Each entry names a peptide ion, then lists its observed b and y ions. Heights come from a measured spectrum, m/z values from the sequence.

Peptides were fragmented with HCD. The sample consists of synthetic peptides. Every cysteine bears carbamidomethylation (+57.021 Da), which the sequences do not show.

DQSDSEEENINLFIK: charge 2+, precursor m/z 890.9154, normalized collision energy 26
244.093|100% "b2"
407.265|87% "y3"
634.392|57% "y5"
1537.738|52% "y13"
1119.604|48% "y9"
147.113|45% "y1"
861.519|45% "y7"
990.562|45% "y8"
1335.679|45% "y11"
260.197|37% "y2"
1248.647|33% "y10"
520.349|32% "y4"
1450.706|29% "y12"
331.125|25% "b3"
1147.439|23% "b10"
533.184|21% "b5"

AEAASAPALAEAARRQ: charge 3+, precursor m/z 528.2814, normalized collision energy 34
691.879|100% "y14 2+"
620.841|58% "y12 2+"
656.360|47% "y13 2+"
541.807|44% "y10 2+"
201.087|35% "b2"
577.325|18% "y11 2+"
272.124|14% "b3"
756.400|3% "y15 2+"
493.281|2% "y9 2+"
1082.607|2% "y10"
601.353|2% "y5"
147.076|2% "y1"
457.762|1% "y8 2+"
303.178|1% "y2"
343.161|1% "b4"
301.180|1% "y5 2+"
801.433|1% "y7"
401.220|1% "y7 2+"
914.517|1% "y8"
730.395|1% "y6"
430.193|1% "b5"
985.554|1% "y9"

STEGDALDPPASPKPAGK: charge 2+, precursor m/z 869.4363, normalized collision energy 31
949.547|100% "y10"
789.326|15% "b8"
372.224|13% "y4"
1064.573|11% "y11"
597.372|8% "y6"
561.215|8% "b6"
475.277|8% "y10 2+"
490.178|7% "b5"
674.299|6% "b7"
684.404|5% "y7"
1177.658|4% "y12"
189.087|3% "b2"
204.134|2% "y2"
1248.695|2% "y13"
755.441|2% "y8"
147.113|1% "y1"
1141.501|1% "b12"
275.171|1% "y3"

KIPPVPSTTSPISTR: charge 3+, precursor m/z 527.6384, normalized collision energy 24
573.336|100% "y5"
523.777|59% "y10 2+"
535.360|56% "b5"
287.171|53% "y5 2+"
660.367|42% "y6"
670.364|35% "y13 2+"
761.415|20% "y7"
242.186|17% "b2"
330.687|16% "y6 2+"
363.199|11% "y3"
1008.572|11% "b10"
862.463|10% "y8"
504.790|10% "b10 2+"
476.283|9% "y4"
820.493|8% "b8"
921.540|8% "b9"
949.495|7% "y9"
1046.548|6% "y10"
436.292|6% "b4"
719.445|6% "b7"
339.239|3% "b3"
316.710|3% "b6 2+"
431.735|3% "y8 2+"
381.211|2% "y7 2+"
461.274|2% "b9 2+"
475.251|2% "y9 2+"
175.119|2% "y1"
726.906|2% "y14 2+"
609.858|1% "b12 2+"
621.838|1% "y12 2+"
553.316|1% "b11 2+"

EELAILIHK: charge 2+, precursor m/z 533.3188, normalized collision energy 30
510.340|100% "y4"
694.461|91% "y6"
259.092|82% "b2"
623.424|78% "y5"
284.172|65% "y2"
807.545|54% "y7"
147.113|50% "y1"
397.256|35% "y3"
404.276|31% "y7 2+"
347.734|19% "y6 2+"
372.177|17% "b3"
443.214|17% "b4"
312.216|9% "y5 2+"
556.298|8% "b5"

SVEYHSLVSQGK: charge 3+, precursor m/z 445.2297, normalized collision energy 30
428.238|100% "y8 2+"
718.409|99% "y7"
419.225|92% "y4"
565.777|56% "b10 2+"
574.291|48% "y10 2+"
187.108|46% "b2"
204.134|44% "y2"
518.293|39% "y5"
509.769|29% "y9 2+"
631.377|27% "y6"
147.113|27% "y1"
855.468|24% "y8"
332.193|13% "y3"
623.825|11% "y11 2+"
816.389|3% "b7"
316.150|2% "b3"

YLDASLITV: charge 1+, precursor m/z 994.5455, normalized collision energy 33
392.182|100% "b3"
277.155|52% "b2"
550.251|44% "b5"
463.219|26% "b4"
663.335|21% "b6"
219.134|15% "y2"
332.218|3% "y3"
776.419|2% "b7"
877.467|1% "b8"

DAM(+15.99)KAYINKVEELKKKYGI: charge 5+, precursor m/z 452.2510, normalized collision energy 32
603.858|100% "y10 2+"
132.102|82% "y1"
724.927|78% "y12 2+"
483.621|67% "y12 3+"
554.324|61% "y9 2+"
575.670|58% "y14 3+"
521.315|55% "y13 3+"
608.377|53% "y5"
667.906|52% "y11 2+"
425.281|39% "y7 2+"
599.349|35% "y15 3+"
187.071|34% "b2"
480.282|27% "y4"
368.739|25% "y6 2+"
642.047|23% "y16 3+"
736.472|18% "y6"
781.469|17% "y13 2+"
533.239|13% "b5"
402.908|13% "y10 3+"
352.187|12% "y3"
849.556|11% "y7"
489.803|10% "y8 2+"
189.123|10% "y2"

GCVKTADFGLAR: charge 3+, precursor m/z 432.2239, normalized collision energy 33
416.262|100% "y4"
246.156|36% "y2"
563.330|32% "y5"
218.059|28% "b2"
359.240|25% "y3"
732.334|25% "b7"
175.119|25% "y1"
850.442|21% "y8"
678.357|10% "y6"
749.394|9% "y7"
317.128|8% "b3"
546.270|6% "b5"
489.772|6% "y9 2+"
617.308|3% "b6"
282.169|3% "y5 2+"
445.223|2% "b4"
180.124|2% "y3 2+"
366.671|2% "b7 2+"
539.306|1% "y10 2+"
936.424|1% "b9"
208.634|1% "y4 2+"

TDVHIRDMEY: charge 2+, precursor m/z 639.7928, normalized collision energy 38
826.376|100% "y6"
963.435|80% "y7"
217.082|57% "b2"
713.292|48% "y5"
482.221|47% "y7 2+"
182.081|40% "y1"
419.214|33% "b7 2+"
453.209|21% "b4"
1062.504|18% "y8"
837.421|16% "b7"
1097.504|9% "b9"
968.462|8% "b8"
1177.531|6% "y9"
484.735|5% "b8 2+"
566.293|5% "b5"
531.755|5% "y8 2+"
549.256|4% "b9 2+"
589.269|3% "y9 2+"
316.150|3% "b3"
722.394|3% "b6"
361.701|2% "b6 2+"
311.124|2% "y2"

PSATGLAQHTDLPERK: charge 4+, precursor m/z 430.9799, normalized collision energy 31
529.309|100% "y4"
540.259|53% "b11 2+"
597.815|50% "y10 2+"
265.158|49% "y4 2+"
498.267|43% "y8 2+"
682.868|43% "y12 2+"
733.392|31% "y13 2+"
598.320|30% "b7"
489.263|28% "y13 3+"
321.700|25% "y5 2+"
414.198|23% "b5"
642.393|22% "y5"
432.257|20% "y3"
185.092|19% "b2"
858.468|18% "y7"
527.282|14% "b6"
757.420|12% "y6"
654.357|11% "y11 2+"
256.129|10% "b3"
303.214|10% "y2"
562.296|8% "y9 2+"
995.527|8% "y8"
357.177|6% "b4"
429.738|6% "y7 2+"
152.111|5% "y2 2+"
147.113|4% "y1"
332.514|4% "y8 3+"
398.879|4% "y10 3+"
596.801|4% "b12 2+"
455.581|2% "y12 3+"
726.378|2% "b8"
482.746|2% "b10 2+"
768.910|2% "y14 2+"
436.574|2% "y11 3+"
1079.512|1% "b11"

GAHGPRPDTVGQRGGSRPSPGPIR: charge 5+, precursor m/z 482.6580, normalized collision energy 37
541.301|100% "y16 3+"
539.330|64% "y5"
611.994|59% "y18 3+"
175.119|54% "y1"
540.799|47% "y11 2+"
723.415|35% "y7"
523.262|33% "b11 2+"
266.125|25% "b3"
474.596|23% "y14 3+"
442.277|21% "y4"
624.318|16% "b19 3+"
579.643|13% "y17 3+"
270.169|13% "y5 2+"
385.256|12% "y3"
507.618|11% "y15 3+"
129.066|11% "b2"
512.288|9% "y10 2+"
626.362|9% "y6"
323.146|8% "b4"
675.676|6% "b21 3+"
394.694|5% "b8 2+"
288.654|4% "b6 2+"
711.390|3% "y14 2+"
483.778|3% "y9 2+"
494.752|3% "b10 2+"
576.300|3% "b6"
193.132|2% "y3 2+"
412.902|2% "y12 3+"
455.588|2% "y13 3+"
288.203|2% "y2"
665.342|2% "b13 2+"
225.122|2% "b7 3+"
562.956|2% "b17 3+"
693.853|2% "b14 2+"
362.211|1% "y7 2+"

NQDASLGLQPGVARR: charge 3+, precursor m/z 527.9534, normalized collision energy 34
670.376|100% "y13 2+"
612.862|82% "y12 2+"
477.286|65% "y9 2+"
577.344|62% "y11 2+"
533.828|42% "y10 2+"
655.400|17% "y6"
328.204|15% "y6 2+"
243.109|13% "b2"
175.119|12% "y1"
392.233|6% "y7 2+"
358.136|6% "b3"
448.775|6% "y8 2+"
734.405|4% "y14 2+"
783.458|2% "y7"
953.564|2% "y9"
558.347|2% "y5"
429.173|2% "b4"
402.257|1% "y3"
896.542|1% "y8"